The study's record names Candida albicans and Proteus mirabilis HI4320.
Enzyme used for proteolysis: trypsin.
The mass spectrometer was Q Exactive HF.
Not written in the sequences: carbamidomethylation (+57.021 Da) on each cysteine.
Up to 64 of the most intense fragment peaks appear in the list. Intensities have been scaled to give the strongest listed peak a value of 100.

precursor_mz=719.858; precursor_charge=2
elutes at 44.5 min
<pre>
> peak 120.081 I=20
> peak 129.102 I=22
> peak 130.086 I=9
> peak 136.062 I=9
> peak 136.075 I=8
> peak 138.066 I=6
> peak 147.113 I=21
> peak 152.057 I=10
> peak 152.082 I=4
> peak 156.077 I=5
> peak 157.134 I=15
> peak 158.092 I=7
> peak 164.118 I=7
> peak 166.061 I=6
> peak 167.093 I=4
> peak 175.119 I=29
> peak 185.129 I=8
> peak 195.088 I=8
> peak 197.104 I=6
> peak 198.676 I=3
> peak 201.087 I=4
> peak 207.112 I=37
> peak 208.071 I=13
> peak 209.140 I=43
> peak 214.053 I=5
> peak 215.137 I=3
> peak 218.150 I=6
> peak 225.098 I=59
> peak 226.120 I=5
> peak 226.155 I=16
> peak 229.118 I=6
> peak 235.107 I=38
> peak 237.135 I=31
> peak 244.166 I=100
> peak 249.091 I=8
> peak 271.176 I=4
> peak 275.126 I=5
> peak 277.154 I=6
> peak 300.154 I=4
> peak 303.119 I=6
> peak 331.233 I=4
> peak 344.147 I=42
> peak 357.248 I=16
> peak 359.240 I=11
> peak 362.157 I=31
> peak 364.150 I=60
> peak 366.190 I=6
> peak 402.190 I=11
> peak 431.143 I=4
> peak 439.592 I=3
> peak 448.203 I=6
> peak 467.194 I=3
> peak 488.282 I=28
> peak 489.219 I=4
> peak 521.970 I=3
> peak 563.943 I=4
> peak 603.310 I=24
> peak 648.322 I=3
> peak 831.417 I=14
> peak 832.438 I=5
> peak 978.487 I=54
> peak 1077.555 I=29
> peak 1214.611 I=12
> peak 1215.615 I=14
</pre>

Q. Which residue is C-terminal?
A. Arginine, R.

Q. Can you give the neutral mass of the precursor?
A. The neutral mass is 1437.701 Da, from (m/z − 1.00728) × 2.

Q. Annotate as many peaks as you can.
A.
mz,ion
225.098,b2
978.487,y8
344.147,b3-H2O
362.157,b3
175.119,y1
1077.555,y9
488.282,y4
603.310,y5
120.081,immonium F
1215.615,y10 M+1
831.417,y7
1214.611,y10
359.240,y3
158.092,y1-NH3
197.104,a2
431.143,internal-DDEA
271.176,y2-NH3

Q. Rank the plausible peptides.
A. SHHVFIDDEALR, very high

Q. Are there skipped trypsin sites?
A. Missed sites: 0.

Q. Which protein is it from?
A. Probable ATPase (PMI0740, B4ET52, Proteus mirabilis), residues 377 to 388.